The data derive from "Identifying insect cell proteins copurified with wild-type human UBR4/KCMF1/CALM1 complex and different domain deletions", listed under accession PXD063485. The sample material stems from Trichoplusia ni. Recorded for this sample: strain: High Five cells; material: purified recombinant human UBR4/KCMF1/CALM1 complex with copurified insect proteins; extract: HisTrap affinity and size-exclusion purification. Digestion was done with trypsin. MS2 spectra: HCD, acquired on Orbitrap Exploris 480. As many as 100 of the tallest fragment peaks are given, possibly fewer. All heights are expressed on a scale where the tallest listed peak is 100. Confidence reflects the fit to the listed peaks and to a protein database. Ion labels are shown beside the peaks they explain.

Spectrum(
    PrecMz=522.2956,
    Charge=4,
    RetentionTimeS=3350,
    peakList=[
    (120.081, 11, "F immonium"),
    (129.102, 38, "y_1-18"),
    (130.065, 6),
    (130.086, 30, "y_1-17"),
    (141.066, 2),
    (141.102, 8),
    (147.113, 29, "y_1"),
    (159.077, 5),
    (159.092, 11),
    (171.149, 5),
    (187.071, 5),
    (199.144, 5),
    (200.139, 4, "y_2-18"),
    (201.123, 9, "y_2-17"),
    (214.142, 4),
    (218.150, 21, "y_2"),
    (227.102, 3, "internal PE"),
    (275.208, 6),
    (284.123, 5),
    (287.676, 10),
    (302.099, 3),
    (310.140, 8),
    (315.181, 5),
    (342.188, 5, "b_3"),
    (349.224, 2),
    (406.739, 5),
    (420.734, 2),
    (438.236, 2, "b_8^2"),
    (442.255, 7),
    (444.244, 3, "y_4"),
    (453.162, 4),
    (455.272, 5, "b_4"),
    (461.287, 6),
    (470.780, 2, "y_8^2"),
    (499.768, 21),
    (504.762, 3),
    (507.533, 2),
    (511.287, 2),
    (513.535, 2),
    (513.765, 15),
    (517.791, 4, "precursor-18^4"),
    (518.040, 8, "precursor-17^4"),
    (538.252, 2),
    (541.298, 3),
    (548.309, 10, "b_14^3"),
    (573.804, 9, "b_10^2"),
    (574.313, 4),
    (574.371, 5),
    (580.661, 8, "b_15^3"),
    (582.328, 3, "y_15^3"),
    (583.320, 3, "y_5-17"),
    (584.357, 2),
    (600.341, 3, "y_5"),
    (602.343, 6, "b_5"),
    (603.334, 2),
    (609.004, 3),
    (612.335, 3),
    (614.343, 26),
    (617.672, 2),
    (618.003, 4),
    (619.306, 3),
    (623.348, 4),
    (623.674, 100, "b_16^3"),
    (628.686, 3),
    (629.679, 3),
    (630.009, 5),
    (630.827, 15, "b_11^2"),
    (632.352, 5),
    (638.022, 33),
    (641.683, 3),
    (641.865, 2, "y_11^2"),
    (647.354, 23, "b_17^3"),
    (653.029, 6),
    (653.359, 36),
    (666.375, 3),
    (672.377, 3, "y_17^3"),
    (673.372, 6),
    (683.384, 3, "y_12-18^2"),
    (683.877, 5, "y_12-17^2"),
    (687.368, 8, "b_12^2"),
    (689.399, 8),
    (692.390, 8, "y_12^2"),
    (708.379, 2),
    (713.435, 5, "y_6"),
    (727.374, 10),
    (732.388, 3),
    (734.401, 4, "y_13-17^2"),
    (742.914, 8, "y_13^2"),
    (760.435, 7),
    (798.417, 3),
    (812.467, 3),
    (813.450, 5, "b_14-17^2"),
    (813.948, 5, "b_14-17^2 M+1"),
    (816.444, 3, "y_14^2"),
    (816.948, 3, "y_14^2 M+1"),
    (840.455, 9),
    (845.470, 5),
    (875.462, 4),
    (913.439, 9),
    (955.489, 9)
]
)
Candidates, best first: {"ANRLFTTARDNIIRPEAK": 0.99}
Modified residues: none
Chemical formula: C90H152N30O27
Calculated mass: 2085.1443 Da
Intensity explained: 51%
Bonds covered: 15 of 17
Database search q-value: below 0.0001
Protein: Kinesin-like protein (LOC113498683, A0A7E5W254)
Location: 455-472
Protein's organism: Trichoplusia ni
Neutral mass: 2085.153 Da